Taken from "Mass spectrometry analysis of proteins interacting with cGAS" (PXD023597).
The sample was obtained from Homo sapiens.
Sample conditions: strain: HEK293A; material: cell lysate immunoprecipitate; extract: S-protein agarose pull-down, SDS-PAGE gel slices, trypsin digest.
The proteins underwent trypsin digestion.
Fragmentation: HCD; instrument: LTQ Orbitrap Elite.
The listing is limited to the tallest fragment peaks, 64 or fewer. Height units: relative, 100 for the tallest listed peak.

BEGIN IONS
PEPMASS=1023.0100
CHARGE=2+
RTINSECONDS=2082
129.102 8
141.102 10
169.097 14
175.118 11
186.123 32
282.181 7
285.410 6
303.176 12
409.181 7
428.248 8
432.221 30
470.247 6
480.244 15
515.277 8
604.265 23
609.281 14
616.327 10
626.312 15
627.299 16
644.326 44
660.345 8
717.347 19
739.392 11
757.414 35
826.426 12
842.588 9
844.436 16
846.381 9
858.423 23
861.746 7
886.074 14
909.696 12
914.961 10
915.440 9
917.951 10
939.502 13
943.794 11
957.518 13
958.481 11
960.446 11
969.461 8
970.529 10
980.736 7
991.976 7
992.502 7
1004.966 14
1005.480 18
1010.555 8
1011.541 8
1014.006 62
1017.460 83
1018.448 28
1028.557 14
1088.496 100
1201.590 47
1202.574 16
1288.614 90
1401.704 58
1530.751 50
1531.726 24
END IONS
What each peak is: no ion series assigned
Proposed peptide: unknown
Measured neutral mass: 2044.005 Da